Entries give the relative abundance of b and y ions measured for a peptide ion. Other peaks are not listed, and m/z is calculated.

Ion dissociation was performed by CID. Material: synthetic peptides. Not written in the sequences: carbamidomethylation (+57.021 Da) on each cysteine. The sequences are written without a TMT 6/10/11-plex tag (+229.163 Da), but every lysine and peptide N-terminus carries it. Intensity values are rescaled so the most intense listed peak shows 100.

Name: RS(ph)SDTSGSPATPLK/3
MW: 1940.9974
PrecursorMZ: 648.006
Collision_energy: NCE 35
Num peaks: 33
293.7099 6 y3²⁺
344.2338 4 y4²⁺
376.2757 17 y1
378.1680 7 b4²⁺
386.2713 2 b1
428.2787 13 y6²⁺
471.7947 5 y7²⁺
489.3598 9 y2
500.7185 4 b7²⁺
543.8215 2 y9²⁺
544.2346 13 b8²⁺
586.4125 100 y3
592.7609 5 b9²⁺
594.3453 9 y10²⁺
628.2795 26 b10²⁺
651.8588 1 y11²⁺
678.8033 9 b11²⁺
687.4603 20 y4
695.3748 2 y12²⁺
727.3297 2 b12²⁺
755.3287 6 b4
758.4974 8 y5
778.8740 1 y13²⁺
783.8718 6 b13²⁺
855.5501 23 y6
856.3763 12 b5
942.5822 2 y7
943.4084 1 b6
999.6036 2 y8
1000.4298 3 b7
1086.6356 1 y9
1087.4618 5 b8
1187.6833 2 y10

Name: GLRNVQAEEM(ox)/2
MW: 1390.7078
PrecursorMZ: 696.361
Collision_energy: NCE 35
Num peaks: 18
287.1917 1 b1
295.0958 2 y2
385.2477 1 b5²⁺
449.2770 9 b6²⁺
484.7956 4 b7²⁺
495.1755 3 y4
549.3169 50 b8²⁺
556.3768 4 b3
613.8382 100 b9²⁺
623.2341 14 y5
670.4198 5 b4
722.3026 1 y6
769.4882 5 b5
897.5468 8 b6
968.5839 7 b7
992.4466 1 y8
1097.6265 10 b8
1226.6691 7 b9

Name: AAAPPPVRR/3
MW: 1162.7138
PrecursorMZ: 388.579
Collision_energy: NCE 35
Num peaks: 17
175.1190 31 y1
215.6479 2 y3²⁺
264.1743 4 y4²⁺
301.2073 4 b1
312.7007 16 y5²⁺
331.2201 6 y2
361.2270 33 y6²⁺
372.2444 35 b2
396.7456 3 y7²⁺
430.2885 7 y3
432.2641 7 y8²⁺
443.2816 100 b3
495.3083 21 b8²⁺
527.3412 37 y4
540.3343 5 b4
624.3940 14 y5
721.4468 1 y6

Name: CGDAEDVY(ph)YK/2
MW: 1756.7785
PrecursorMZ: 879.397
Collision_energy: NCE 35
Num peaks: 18
376.2757 22 y1
390.2009 9 b1
447.2223 5 b2
539.3391 13 y2
562.2493 100 b3
563.2570 15 y6²⁺
633.2864 11 b4
762.3290 25 b5
782.3687 19 y3
881.4371 4 y4
976.4243 12 b7
996.4641 15 y5
1125.5067 2 y6
1196.5438 71 y7
1219.4540 8 b8
1311.5707 3 y8
1368.5922 8 y9
1382.5173 14 b9